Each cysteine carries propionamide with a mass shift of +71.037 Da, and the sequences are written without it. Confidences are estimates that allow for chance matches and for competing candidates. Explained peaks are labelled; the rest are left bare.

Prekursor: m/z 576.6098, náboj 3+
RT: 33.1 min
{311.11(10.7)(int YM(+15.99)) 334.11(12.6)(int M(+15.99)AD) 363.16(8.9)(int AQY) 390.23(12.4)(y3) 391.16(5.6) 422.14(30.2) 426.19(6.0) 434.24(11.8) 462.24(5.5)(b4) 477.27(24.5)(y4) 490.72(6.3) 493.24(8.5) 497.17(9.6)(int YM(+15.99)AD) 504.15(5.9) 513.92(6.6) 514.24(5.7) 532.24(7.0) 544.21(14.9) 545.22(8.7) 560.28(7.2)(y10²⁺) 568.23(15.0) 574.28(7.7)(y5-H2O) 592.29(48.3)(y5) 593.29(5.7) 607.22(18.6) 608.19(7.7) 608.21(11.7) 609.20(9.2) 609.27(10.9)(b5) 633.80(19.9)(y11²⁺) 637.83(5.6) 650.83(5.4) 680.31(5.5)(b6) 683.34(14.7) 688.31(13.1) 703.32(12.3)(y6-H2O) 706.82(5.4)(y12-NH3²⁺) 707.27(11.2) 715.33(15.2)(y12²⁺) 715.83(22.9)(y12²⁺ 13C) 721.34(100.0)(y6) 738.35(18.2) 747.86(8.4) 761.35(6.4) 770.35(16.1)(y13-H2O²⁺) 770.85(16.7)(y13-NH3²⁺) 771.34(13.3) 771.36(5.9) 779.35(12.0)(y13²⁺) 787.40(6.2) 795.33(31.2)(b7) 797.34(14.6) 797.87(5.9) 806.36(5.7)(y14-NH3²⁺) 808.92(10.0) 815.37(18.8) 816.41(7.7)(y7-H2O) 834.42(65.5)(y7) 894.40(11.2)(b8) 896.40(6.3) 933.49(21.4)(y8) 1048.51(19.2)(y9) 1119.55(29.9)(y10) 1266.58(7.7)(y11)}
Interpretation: VAQYM(+15.99)ADVLEDSKDK
Probability: 0.99
Mods: oxidation on M5
Molecular formula: C73H118N18O28S
Calculated mass: 1726.8084 Da
Explained intensity: 63%
Bond coverage: 11 of 14
Source protein: V-type proton ATPase subunit C 1 (ATP6V1C1, P21283)
Position in protein: 72-86
Taxon: Homo sapiens
Measured neutral mass: 1726.808 Da

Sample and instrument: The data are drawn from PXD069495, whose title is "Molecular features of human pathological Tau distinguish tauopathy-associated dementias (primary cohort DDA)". The material is from Homo sapiens. Recorded for this sample: material: cerebral cortex; clinical group: chronic traumatic encephalopathy; extract: sarkosyl-insoluble fraction. Protease: trypsin. Spectra from timsTOF Pro.